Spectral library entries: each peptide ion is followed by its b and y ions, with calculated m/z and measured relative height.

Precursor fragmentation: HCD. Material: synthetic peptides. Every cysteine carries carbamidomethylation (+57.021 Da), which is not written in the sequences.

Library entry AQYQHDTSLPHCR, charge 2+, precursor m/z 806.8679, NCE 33
175.119 229 y1
200.103 614 b2
335.150 130 y2
363.166 221 b3
561.759 266 y9^2+
569.261 999 y4
628.284 111 b5
682.345 141 y5
707.320 142 y11^2+
743.311 102 b6
769.377 207 y6
870.425 467 y7
985.452 597 y8
1044.474 91 b9
1122.511 580 y9
1250.569 115 y10
1413.633 98 y11

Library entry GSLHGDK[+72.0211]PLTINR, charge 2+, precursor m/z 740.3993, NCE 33
175.119 125 y1
289.162 55 y2
395.204 191 b4
402.246 47 y3
452.225 39 b5
503.294 80 y4
567.252 87 b6
611.831 678 y10^2+
668.373 61 y11^2+
711.889 19 y12^2+
713.430 431 y6
767.368 128 b7
913.547 393 y7
977.505 30 b9
1028.573 157 y8
1078.553 16 b10
1085.595 999 y9
1191.637 19 b11
1222.654 139 y10
1305.680 21 b12

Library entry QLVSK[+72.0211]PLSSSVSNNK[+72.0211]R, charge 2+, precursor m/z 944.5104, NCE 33
175.119 29 y1
242.150 143 b2
341.218 124 b3
375.235 17 y2
428.250 19 b4
603.321 18 y4
630.831 46 y11^2+
690.353 75 y5
730.889 16 y12^2+
789.421 24 y6
876.453 40 y7
963.485 69 y8
1050.517 123 y9
1163.601 43 y10
1260.654 999 y11
1460.770 68 y12
1547.802 195 y13
1646.871 60 y14

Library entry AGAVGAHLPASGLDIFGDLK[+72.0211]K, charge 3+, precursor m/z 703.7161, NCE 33
129.066 69 b2
147.113 77 y1
200.103 197 b3
299.171 76 b4
347.229 350 y2
390.219 82 y6^2+
427.230 17 b6
446.761 16 y7^2+
460.313 188 y3
466.751 14 b11^2+
495.262 53 b12^2+
551.804 15 b13^2+
564.289 189 b7
575.340 116 y4
609.317 123 b14^2+
632.361 730 y5
665.859 12 b15^2+
677.373 563 b8
774.426 51 b9
779.430 999 y6
845.463 175 b10
892.514 250 y7
932.495 78 b11
989.516 398 b12
1007.541 375 y8
1019.552 35 y20^2+
1102.600 79 b13
1120.625 18 y9
1177.646 31 y10
1217.627 518 b14
1264.678 23 y11
1330.711 49 b15
1335.715 16 y12
1432.768 99 y13

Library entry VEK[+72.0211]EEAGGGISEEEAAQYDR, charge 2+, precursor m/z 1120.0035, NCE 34
175.119 880 y1
229.118 178 b2
290.146 114 y2
429.234 461 b3
453.209 260 y3
558.277 145 b4
581.268 242 y4
652.305 263 y5
723.342 538 y6
852.385 224 y7
981.427 259 y8
1110.470 157 y9
1197.502 791 y10
1310.586 204 y11
1367.607 329 y12
1424.629 410 y13
1481.650 999 y14
1552.687 514 y15
1681.730 136 y16
1810.773 149 y17

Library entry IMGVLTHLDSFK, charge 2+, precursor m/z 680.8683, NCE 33
147.113 180 y1
245.132 312 b2
294.181 61 y2
302.153 519 b3
373.695 52 y6^2+
381.213 184 y3
401.222 129 b4
424.219 58 y7^2+
480.761 100 y8^2+
496.240 213 y4
530.295 48 y9^2+
558.806 196 y10^2+
609.324 309 y5
624.326 291 y11^2+
746.383 419 y6
752.412 69 b7
847.431 639 y7
865.496 19 b8
960.515 687 y8
980.523 71 b9
1059.583 82 y9
1067.555 34 b10
1116.605 999 y10
1214.624 23 b11
1247.645 258 y11